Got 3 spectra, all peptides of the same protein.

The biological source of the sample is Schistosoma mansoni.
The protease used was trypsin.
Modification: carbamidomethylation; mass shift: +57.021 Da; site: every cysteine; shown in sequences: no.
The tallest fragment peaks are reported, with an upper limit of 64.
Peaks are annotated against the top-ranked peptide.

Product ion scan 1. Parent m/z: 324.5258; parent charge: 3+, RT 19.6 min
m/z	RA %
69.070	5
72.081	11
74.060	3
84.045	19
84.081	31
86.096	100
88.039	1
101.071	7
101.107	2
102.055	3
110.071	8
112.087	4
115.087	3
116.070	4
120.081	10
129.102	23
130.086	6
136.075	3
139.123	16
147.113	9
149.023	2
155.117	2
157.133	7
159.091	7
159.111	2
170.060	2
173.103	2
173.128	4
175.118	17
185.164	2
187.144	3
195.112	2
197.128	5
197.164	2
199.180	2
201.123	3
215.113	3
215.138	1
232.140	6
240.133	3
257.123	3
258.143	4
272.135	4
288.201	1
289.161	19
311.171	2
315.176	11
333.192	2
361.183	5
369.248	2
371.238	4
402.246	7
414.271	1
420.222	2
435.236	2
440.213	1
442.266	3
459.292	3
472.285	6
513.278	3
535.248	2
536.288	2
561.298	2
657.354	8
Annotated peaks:
| m/z | ion |
|---|---|
| 86.096 | Imm-L/I |
| 84.081 | Imm-K-NH3 |
| 289.161 | y3+ |
| 84.045 | Imm-E-H2O |
| 175.118 | y1+ |
| 101.071 | Imm-Q |
| 402.246 | y4+ |
| 232.140 | y2+ |
| 272.135 | y3-NH3+ |
| 112.087 | Imm-R-NH3 |
| 258.143 | b2+ |
| 102.055 | Imm-E |
| 215.113 | y2-NH3+ |
| 442.266 | b4+ |
| 513.278 | y5-NH3+ |
| 240.133 | b2-H2O+ |
| 311.171 | b3-H2O+ |
| 101.107 | a1+ |
| 414.271 | a4+ |
Potential peptides:
#1 KEALQIGGR - 0.99

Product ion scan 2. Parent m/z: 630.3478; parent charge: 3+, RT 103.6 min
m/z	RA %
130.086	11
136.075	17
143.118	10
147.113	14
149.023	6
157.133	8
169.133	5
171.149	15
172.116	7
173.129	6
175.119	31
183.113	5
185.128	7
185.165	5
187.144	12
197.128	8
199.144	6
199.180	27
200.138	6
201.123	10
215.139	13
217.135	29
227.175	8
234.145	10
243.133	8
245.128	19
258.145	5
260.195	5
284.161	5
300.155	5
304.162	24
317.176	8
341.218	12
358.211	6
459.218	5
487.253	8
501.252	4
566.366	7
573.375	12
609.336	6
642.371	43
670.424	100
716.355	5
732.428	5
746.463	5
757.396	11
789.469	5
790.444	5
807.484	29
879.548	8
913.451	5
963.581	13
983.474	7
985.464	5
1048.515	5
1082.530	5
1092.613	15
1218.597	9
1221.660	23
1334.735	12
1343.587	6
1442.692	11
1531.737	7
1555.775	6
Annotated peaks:
| m/z | ion |
|---|---|
| 670.424 | y6+ |
| 175.119 | y1+ |
| 807.484 | y7+ |
| 1221.660 | y11+ |
| 1092.613 | y10+ |
| 963.581 | y9+ |
| 1334.735 | y12+ |
| 573.375 | y5+ |
| 487.253 | internal-PFLE |
| 983.474 | b9+ |
| 358.211 | internal-PFL |
| 789.469 | y7-H2O+ |
| 284.161 | internal-PSV |
Potential peptides:
#1 (-17.03)-QAKPFLEEGVHPSVIVR - 0.99

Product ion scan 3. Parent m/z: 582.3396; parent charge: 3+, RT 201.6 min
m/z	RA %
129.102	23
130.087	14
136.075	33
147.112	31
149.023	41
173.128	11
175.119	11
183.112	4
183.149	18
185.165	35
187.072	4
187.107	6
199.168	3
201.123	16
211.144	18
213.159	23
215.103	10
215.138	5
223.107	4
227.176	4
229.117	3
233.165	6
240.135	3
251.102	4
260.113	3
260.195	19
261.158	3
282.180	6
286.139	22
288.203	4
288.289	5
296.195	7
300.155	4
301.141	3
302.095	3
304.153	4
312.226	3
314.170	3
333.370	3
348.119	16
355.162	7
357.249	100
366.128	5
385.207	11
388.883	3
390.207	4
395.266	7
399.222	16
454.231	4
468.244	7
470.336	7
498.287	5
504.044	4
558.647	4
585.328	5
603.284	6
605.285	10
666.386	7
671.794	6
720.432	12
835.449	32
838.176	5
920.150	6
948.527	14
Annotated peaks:
| m/z | ion |
|---|---|
| 357.249 | y3+ |
| 185.165 | a2+ |
| 136.075 | Imm-Y |
| 835.449 | y7+ |
| 147.112 | y1+ |
| 213.159 | b2+ |
| 129.102 | y1-H2O+ |
| 286.139 | internal-VDA |
| 260.195 | y2+ |
| 183.149 | internal-LP-CO |
| 211.144 | internal-LP |
| 201.123 | internal-SL |
| 348.119 | internal-DSY-H2O |
| 948.527 | y8+ |
| 130.087 | y1-NH3+ |
| 720.432 | y6+ |
| 173.128 | internal-SL-CO |
| 385.207 | internal-VVDA |
| 215.103 | internal-VD |
| 470.336 | y4+ |
| 666.386 | b7-H2O+ |
| 187.107 | internal-VS |
| 366.128 | internal-DSY |
| 498.287 | b5+ |
| 227.176 | internal-LL |
| 251.102 | internal-SY |
| 187.072 | internal-DA |
| 183.112 | internal-SL-H2O |
| 223.107 | internal-SY-CO |
| 312.226 | b3+ |
| 314.170 | internal-VVD |
| 229.117 | internal-LD |
Potential peptides:
#1 LVVDAVSLLDSYLPLK - 0.99

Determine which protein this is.
T-complex protein 1 subunit eta (A0A3Q0KPW4).

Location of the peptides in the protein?
QAKPFLEEGVHPSVIVR (108-124), LVVDAVSLLDSYLPLK (179-194), KEALQIGGR (423-431).

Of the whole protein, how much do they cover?
In residues: 42 of 542, or 8%.